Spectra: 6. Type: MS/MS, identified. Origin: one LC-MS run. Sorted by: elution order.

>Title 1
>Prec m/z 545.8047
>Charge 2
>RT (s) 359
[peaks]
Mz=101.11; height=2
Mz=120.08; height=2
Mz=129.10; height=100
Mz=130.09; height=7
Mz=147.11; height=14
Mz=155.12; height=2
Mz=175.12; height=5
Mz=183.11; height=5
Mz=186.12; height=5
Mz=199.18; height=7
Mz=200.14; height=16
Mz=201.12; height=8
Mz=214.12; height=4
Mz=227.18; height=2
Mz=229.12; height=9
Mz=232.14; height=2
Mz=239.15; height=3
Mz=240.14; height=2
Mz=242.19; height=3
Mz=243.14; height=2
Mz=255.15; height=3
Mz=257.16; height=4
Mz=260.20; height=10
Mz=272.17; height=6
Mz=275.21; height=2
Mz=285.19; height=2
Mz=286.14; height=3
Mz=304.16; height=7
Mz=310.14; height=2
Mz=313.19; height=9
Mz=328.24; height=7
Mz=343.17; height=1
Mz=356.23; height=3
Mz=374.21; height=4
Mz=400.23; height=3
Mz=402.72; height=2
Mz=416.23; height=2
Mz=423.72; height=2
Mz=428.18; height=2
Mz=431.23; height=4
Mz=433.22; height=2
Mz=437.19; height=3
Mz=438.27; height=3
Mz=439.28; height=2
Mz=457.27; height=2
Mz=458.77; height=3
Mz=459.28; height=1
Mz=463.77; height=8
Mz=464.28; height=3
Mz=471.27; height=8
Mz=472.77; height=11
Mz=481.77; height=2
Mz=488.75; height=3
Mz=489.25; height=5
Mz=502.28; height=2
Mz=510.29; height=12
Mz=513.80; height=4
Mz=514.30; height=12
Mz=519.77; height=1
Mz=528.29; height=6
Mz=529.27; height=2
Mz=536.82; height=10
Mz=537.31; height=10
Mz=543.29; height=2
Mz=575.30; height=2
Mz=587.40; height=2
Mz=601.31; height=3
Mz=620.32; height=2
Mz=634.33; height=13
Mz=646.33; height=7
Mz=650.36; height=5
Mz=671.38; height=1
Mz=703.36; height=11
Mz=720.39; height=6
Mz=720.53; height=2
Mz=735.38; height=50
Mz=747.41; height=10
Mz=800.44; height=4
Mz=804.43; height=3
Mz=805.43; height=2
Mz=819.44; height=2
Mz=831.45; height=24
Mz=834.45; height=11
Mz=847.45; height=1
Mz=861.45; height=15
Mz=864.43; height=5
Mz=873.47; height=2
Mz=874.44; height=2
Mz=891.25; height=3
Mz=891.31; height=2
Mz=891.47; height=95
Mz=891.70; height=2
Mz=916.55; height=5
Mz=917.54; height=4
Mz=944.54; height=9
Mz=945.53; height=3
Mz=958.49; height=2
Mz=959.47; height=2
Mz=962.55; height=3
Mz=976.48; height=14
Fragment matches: 891.47: y8, 735.38: y6, 200.14: b2, 634.33: y5, 510.29: y9++, 834.45: y7, 471.27: y4, 328.24: a4, 272.17: y2, 175.12: y1, 183.11: b2-NH3, 257.16: b3, 255.15: y2-NH3, 239.15: b3-H2O, 356.23: b4, 400.23: y3, 285.19: int KGV, 240.14: b3-NH3, 873.47: y8-H2O, 101.11: immonium K, 457.27: b5, 819.44: b8
ID: AKGVTYAQPR
Assignment confidence: almost certain, 99%
PTMs: none
Another precursor seems to contribute: IDGGPPDYKK, 2+, precursor 545.28. Ions: 147.11: y1, 229.12: b2, 275.21: y2, 286.14: b3, 343.17: b4, 438.27: y3, 650.36: y5, 747.41: y6, 804.43: y7, 861.45: y8, 976.48: y9

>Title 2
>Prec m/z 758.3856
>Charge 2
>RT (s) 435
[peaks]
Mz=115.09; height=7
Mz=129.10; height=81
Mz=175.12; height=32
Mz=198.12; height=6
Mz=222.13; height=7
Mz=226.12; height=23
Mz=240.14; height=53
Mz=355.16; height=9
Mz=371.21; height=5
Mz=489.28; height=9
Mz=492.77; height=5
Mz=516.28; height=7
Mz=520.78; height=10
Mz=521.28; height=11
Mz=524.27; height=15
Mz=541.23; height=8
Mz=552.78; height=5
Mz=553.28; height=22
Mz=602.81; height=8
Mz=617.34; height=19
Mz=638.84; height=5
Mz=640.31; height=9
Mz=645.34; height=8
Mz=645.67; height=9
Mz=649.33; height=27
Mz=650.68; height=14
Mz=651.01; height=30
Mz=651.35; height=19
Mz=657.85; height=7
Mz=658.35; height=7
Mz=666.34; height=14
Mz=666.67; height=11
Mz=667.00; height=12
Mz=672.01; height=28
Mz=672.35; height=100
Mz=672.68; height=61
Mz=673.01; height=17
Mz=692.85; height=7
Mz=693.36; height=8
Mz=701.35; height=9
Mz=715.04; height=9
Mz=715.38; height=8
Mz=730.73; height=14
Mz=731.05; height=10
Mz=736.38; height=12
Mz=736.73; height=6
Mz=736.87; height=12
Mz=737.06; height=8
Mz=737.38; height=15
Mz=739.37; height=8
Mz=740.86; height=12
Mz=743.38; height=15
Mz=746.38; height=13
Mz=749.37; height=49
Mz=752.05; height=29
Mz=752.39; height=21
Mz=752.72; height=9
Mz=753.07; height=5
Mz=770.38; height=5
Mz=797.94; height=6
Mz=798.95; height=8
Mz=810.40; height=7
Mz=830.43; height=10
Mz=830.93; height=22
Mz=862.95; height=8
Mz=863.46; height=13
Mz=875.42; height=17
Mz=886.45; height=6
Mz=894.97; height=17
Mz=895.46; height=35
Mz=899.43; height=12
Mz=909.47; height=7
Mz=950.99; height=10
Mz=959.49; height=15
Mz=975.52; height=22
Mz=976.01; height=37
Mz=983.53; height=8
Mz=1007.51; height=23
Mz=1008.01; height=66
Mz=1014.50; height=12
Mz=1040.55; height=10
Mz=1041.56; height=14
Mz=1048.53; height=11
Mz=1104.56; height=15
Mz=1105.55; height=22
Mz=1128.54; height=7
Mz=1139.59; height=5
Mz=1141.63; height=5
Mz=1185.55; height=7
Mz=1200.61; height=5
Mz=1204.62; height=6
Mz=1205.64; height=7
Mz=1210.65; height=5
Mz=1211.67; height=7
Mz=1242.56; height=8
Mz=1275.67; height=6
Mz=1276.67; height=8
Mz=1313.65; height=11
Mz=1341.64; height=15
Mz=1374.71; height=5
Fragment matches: 749.37: prec-H2O++, 175.12: y1, 649.33: y13-NH3++, 617.34: y7, 875.42: y9, 1341.64: b15, 746.38: y8, 1014.50: y10-NH3, 899.43: b9, 1313.65: a15, 701.35: y14++, 1242.56: b14, 658.35: y13++ isotope, 657.85: y13++, 1185.55: b13, 692.85: y14-NH3++, 516.28: y6, 1128.54: b12, 371.21: y4-NH3, 770.38: b8, 1200.61: y12-NH3
ID: GGSPSVREETGAGGVR
Assignment confidence: almost certain, 99%
PTMs: none

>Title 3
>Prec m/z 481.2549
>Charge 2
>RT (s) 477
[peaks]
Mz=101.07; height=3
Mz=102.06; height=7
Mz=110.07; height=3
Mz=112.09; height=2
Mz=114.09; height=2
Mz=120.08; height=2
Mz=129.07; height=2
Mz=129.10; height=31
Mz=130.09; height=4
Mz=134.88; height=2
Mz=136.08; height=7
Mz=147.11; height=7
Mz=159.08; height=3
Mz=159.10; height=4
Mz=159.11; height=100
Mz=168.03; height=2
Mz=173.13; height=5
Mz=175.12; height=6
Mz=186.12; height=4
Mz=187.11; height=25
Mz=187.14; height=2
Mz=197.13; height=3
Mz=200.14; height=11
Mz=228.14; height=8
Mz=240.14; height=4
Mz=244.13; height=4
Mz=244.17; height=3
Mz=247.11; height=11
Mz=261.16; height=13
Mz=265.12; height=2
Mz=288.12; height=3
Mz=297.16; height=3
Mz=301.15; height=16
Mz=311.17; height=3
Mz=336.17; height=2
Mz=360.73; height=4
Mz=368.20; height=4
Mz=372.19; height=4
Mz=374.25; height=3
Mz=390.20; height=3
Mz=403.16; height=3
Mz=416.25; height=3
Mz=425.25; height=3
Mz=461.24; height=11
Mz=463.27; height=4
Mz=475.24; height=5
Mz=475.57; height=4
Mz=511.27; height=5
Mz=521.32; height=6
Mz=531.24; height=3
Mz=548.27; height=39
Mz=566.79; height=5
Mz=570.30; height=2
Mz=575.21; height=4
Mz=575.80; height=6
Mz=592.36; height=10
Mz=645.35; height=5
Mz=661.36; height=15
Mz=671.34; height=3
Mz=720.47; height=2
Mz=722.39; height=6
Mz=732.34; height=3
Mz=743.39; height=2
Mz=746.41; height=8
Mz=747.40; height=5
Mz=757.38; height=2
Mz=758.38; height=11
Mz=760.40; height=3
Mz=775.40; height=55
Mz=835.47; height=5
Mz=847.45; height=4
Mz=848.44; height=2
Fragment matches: 159.11: a2, 775.40: y7, 548.27: y5, 129.10: y1-H2O, 187.11: b2, 301.15: b3, 661.36: y6, 261.16: y2, 200.14: int NL-CO, 758.38: y7-NH3, 461.24: y4, 228.14: int NL, 147.11: y1, 102.06: immonium E, 372.19: y3-H2O, 130.09: y1-NH3, 244.13: y2-NH3, 390.20: y3, 159.08: int SA, 531.24: y5-NH3, 288.12: int SAE
ID: SVNLSAENK
Assignment confidence: almost certain, 99%
PTMs: none

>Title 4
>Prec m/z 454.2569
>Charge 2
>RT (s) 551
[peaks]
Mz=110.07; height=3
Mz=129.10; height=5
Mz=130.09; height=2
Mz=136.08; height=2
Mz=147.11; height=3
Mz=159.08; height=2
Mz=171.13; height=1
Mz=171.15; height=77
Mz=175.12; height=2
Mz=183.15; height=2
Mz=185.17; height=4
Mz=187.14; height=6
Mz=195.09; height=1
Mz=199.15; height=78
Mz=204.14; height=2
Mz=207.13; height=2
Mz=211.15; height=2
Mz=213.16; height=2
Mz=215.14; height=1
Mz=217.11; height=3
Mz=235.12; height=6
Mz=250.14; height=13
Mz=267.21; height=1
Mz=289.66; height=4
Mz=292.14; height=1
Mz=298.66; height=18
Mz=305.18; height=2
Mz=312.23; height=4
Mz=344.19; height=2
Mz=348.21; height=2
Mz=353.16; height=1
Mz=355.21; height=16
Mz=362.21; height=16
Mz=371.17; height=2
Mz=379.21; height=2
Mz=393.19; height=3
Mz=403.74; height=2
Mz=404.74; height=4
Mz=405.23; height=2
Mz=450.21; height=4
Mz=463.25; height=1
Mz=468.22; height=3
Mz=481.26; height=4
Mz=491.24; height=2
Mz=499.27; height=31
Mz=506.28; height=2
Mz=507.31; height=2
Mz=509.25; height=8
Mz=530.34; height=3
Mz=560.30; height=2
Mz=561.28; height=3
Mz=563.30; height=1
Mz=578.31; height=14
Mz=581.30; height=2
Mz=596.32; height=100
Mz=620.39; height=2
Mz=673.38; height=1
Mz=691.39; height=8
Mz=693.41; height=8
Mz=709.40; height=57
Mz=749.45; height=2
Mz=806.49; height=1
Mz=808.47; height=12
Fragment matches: 507.31: y4, 620.39: y5, 379.21: y3, 175.12: y1, 403.74: y7++, 159.08: b2, 749.45: y6
ID: TGEIKGFR
Assignment confidence: highly likely, 90%
PTMs: none

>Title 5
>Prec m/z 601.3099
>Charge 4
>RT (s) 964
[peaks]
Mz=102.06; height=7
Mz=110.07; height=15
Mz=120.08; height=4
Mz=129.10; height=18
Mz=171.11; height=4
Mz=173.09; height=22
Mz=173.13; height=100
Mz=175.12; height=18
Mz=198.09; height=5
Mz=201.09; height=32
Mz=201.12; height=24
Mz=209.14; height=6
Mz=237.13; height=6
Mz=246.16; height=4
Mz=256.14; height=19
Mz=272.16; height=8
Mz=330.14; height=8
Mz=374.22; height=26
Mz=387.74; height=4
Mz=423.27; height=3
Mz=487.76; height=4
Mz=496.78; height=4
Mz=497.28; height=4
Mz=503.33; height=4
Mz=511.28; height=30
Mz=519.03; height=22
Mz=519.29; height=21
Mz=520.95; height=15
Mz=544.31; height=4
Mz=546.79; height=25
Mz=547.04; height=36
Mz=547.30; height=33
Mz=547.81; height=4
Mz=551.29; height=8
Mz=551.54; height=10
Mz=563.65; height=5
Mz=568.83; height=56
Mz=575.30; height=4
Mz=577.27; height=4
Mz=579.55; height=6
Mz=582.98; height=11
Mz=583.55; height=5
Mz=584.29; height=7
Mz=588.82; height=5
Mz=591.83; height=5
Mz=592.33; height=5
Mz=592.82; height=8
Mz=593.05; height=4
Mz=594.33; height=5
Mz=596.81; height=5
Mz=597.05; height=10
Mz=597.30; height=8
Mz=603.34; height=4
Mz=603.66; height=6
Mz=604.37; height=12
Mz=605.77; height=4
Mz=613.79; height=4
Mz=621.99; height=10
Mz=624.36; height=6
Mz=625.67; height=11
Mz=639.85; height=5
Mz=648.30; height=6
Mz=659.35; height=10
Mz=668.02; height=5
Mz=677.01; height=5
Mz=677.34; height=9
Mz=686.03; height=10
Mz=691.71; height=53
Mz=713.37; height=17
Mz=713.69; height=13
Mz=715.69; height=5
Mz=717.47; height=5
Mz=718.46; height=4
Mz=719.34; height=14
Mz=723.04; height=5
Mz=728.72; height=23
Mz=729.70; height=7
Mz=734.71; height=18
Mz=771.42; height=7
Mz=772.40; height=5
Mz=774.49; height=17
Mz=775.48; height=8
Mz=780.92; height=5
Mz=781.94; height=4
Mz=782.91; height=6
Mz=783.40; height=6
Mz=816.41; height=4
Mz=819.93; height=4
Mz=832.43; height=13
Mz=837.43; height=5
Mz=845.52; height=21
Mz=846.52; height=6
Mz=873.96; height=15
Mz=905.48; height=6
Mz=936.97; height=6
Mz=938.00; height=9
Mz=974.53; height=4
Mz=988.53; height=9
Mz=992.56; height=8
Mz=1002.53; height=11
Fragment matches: 173.13: a2, 547.30: y10++, 201.12: b2, 845.52: y8, 175.12: y1, 734.71: y21+++, 774.49: y7, 110.07: immonium H, 604.37: y5, 597.05: prec-NH3++++, 992.56: y9, 597.30: prec-NH3++++ isotope, 272.16: int GLT, 936.97: y17++, 639.85: y12++, 717.47: y6, 715.69: y20+++, 772.40: y22+++, 503.33: y4, 387.74: y7++, 974.53: y9-H2O, 497.28: y9++ isotope, 496.78: y9++, 819.93: y15++, 423.27: y8++
ID: SLGSANPHNM[+15.9949]VNATM[+15.9949]AGLTSLKR
Assignment confidence: almost certain, 99%
PTMs: oxidation on M10 and oxidation on M15

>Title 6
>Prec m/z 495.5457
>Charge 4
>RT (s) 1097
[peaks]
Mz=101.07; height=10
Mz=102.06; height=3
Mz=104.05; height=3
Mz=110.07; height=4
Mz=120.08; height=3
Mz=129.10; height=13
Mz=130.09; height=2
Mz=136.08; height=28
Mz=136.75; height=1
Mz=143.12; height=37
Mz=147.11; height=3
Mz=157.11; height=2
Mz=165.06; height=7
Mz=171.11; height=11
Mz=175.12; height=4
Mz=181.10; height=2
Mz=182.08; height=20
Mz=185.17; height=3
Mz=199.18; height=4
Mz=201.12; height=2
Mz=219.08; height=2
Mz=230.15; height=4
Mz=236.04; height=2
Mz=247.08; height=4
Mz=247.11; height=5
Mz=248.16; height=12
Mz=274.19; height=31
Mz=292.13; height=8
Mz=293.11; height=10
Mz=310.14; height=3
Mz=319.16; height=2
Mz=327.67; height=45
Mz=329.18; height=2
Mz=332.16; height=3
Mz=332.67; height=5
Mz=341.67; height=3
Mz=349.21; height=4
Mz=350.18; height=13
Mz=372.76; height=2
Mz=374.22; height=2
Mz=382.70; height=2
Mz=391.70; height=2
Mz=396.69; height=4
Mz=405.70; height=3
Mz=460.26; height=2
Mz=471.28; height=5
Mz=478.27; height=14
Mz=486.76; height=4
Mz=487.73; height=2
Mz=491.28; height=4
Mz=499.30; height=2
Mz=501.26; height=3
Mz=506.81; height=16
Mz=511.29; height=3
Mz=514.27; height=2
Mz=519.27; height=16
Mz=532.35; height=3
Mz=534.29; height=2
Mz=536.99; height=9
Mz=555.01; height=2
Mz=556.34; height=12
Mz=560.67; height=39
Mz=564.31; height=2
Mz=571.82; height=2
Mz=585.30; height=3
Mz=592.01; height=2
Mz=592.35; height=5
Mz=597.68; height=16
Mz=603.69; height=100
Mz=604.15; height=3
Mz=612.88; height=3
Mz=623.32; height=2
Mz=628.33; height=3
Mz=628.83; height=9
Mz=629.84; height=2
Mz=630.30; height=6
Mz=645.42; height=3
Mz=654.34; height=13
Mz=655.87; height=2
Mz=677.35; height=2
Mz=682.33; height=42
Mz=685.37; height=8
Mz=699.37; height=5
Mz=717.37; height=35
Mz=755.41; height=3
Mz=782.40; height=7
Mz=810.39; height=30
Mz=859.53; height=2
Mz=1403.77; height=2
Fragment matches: 603.69: y16+++, 560.67: y15+++, 143.12: a2, 506.81: y9++, 556.34: y10++, 171.11: b2, 536.99: y14+++, 471.28: y8++, 175.12: y1, 102.06: immonium E, 612.88: y11++, 755.41: b7, 511.29: b10-NH3++, 499.30: y4, 329.18: int VATG, 157.11: y1-H2O
ID: GLEAERVLVATGRKPNLR
Assignment confidence: almost certain, 99%
PTMs: none

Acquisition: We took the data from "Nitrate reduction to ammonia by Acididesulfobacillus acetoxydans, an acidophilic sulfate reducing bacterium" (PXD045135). Source organism: Acididesulfobacillus acetoxydans. Sample conditions: strain: DSM 29876; material: cells; medium: anoxic basal medium with glycerol and yeast extract; time: mid-exponential phase; treatment: sulfate as electron acceptor (20 mM sulfate). The digest was prepared with trypsin. MS instrument: Orbitrap Exploris 480 | fragmentation: HCD.